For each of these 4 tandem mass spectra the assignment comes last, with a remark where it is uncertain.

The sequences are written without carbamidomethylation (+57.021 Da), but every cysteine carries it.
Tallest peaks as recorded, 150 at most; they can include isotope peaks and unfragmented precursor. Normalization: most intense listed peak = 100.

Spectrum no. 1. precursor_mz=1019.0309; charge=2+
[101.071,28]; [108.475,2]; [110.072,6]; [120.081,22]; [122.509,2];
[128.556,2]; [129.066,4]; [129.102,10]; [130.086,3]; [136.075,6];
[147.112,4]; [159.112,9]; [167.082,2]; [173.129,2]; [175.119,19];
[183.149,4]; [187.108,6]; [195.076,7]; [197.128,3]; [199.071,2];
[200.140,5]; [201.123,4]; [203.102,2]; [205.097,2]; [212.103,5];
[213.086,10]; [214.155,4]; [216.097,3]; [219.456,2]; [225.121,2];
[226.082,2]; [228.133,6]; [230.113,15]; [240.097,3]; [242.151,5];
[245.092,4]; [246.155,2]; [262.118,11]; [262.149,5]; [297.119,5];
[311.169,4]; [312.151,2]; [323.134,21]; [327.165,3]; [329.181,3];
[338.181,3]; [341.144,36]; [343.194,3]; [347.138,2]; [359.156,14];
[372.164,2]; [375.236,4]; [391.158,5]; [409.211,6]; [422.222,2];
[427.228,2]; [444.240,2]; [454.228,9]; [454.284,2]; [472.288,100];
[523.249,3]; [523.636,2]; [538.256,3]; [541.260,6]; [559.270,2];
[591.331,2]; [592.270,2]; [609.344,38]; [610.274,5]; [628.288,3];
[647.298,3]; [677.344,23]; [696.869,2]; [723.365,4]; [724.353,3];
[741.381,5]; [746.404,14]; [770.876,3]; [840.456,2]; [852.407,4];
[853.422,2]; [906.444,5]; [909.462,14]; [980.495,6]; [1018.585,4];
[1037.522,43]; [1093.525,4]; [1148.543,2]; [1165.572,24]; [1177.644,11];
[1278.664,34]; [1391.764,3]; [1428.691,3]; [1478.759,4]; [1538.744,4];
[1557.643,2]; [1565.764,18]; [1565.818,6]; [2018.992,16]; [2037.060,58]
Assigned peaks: none made
Peptide call: no confident match
Precursor neutral mass: 2036.047 Da

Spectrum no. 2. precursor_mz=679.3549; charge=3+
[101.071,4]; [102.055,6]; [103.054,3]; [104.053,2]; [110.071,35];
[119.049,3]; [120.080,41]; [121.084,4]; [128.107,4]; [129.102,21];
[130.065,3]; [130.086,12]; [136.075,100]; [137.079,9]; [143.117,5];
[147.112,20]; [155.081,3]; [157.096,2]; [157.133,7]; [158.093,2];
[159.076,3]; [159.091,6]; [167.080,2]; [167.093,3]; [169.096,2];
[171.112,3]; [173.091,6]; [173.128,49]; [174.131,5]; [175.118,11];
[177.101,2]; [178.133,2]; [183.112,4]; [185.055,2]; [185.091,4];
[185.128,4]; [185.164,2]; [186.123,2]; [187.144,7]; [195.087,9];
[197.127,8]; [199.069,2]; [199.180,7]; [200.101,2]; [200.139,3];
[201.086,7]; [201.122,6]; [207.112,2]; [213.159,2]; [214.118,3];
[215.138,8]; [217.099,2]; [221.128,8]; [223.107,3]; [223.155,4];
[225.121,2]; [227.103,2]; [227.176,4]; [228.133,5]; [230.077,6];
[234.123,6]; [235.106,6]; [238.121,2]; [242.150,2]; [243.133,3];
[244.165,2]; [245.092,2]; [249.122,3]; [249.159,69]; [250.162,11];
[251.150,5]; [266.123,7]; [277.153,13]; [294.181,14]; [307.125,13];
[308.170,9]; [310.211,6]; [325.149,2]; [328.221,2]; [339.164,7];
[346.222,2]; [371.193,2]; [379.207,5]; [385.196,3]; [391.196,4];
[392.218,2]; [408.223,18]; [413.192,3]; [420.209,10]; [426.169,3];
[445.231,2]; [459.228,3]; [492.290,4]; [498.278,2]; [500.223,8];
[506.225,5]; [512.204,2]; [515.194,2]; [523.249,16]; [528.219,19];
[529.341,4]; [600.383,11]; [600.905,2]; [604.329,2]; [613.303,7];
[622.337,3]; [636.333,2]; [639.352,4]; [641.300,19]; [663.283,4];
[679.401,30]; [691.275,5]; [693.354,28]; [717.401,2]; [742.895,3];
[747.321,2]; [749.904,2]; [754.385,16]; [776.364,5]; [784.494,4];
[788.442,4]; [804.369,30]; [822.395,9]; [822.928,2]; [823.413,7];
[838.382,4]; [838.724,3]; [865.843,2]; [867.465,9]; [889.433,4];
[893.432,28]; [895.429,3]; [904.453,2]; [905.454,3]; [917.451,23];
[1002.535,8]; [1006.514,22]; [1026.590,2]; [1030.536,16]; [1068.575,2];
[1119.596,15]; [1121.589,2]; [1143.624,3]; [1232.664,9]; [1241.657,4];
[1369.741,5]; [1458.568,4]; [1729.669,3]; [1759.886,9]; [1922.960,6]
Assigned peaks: 102.055 [Imm-E] | 110.071 [Imm-H] | 120.080 [Imm-F] | 121.084 [Imm-F iso1] | 129.102 [y1-H2O] | 130.086 [y1-NH3] | 136.075 [Imm-Y] | 137.079 [Imm-Y iso1] | 143.117 [internal GI-CO] | 147.112 [y1] | 167.093 [internal GH-CO] | 171.112 [internal GI] | 185.164 [internal LV-CO] | 195.087 [internal GH] | 213.159 [internal LV] | 230.077 [internal DN] | 249.159 [a2] | 250.162 [a2 iso1] | 266.123 [internal AGH] | 277.153 [b2] | 294.181 [y2] | 310.211 [internal PLV] | 391.196 [y3-NH3] | 408.223 [y3] | 413.192 [internal FAGH] | 506.225 [y4-NH3] | 523.249 [y4] | 636.333 [y5] | 693.354 [y6] | 776.364 [a7] | 804.369 [b7] | 822.395 [y7]
Peptide call: IYDFAGHPLVVEGIDNFK with an M+2 precursor [90%]
Molecular formula: C96H140N22O27; Intensity explained: 43%; Cleavages seen: 9 of 17; Precursor neutral mass: 2035.043 Da (M+2 peak); Residues whose order the peaks leave open: I1-Y2, D3-H7, P8-V11

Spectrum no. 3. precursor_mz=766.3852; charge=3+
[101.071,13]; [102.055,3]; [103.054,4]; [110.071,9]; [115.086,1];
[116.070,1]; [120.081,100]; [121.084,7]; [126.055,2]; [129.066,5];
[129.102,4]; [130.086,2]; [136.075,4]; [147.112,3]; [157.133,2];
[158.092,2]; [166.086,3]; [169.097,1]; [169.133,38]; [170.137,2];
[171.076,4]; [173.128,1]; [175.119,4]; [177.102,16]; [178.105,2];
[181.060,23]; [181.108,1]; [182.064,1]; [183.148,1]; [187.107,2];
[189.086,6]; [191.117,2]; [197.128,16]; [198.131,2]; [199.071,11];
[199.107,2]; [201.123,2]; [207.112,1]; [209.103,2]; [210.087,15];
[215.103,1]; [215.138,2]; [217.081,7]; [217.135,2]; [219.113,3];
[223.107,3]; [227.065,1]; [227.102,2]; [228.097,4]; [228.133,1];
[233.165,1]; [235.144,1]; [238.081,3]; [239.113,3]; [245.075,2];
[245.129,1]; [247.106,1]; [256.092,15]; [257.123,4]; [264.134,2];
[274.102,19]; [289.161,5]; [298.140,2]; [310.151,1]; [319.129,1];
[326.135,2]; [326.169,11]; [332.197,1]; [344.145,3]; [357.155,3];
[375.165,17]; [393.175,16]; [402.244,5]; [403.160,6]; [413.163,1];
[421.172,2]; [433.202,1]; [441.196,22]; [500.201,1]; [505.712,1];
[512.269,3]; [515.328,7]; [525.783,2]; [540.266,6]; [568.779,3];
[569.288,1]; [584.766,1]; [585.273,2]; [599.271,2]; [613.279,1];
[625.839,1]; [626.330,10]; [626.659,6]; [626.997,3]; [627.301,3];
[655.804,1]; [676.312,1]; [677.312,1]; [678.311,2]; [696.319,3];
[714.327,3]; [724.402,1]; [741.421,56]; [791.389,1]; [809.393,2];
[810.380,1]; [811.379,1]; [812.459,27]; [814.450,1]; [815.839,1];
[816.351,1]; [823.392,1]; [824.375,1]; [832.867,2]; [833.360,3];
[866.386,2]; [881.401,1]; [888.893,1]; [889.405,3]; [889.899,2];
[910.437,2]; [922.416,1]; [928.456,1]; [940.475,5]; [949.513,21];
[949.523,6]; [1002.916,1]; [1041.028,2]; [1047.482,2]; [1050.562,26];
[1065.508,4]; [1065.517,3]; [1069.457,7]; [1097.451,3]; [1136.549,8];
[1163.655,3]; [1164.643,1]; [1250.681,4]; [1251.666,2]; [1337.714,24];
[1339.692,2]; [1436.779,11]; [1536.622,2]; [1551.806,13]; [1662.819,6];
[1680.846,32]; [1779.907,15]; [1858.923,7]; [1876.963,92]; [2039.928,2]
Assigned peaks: none made
Peptide call: no reliable match
Precursor neutral mass: 2296.134 Da

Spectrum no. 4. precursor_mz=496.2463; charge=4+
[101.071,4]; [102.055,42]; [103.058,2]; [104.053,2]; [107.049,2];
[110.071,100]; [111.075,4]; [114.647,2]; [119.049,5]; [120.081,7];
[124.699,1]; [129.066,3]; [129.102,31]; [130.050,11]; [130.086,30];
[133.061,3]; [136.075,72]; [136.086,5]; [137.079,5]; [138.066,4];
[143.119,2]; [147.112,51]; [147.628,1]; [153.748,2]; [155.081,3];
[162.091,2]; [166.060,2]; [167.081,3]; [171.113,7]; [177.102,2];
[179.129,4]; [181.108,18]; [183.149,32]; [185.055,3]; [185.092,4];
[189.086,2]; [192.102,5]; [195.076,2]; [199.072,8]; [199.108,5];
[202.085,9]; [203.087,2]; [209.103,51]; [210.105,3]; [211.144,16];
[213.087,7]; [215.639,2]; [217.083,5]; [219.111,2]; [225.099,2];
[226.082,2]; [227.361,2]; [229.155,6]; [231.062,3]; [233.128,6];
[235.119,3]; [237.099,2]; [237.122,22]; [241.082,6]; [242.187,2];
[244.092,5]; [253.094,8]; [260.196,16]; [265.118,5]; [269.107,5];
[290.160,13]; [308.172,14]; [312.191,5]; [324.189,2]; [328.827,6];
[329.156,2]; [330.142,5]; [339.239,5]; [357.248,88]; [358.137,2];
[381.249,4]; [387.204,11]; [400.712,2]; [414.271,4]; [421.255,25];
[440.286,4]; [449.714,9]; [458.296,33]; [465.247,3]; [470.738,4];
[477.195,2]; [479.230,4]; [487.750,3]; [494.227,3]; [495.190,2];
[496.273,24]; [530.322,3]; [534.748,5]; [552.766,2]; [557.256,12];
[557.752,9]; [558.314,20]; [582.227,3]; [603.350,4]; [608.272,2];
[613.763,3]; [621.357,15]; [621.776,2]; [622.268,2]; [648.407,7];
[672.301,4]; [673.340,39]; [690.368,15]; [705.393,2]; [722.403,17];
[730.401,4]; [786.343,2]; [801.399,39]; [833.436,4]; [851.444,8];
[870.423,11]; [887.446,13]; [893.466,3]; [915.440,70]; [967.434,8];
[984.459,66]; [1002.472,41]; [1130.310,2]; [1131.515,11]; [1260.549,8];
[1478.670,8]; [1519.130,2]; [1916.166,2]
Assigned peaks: none made
Peptide call: no confident match
Precursor neutral mass: 1980.956 Da

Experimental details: The sample was prepared from Saccharomycopsis capsularis. Peptides were generated by digestion with trypsin. The mass spectrometer used for acquisition was Q Exactive. Processing: isotope clusters collapsed and converted to charge 1; other peaks left as measured.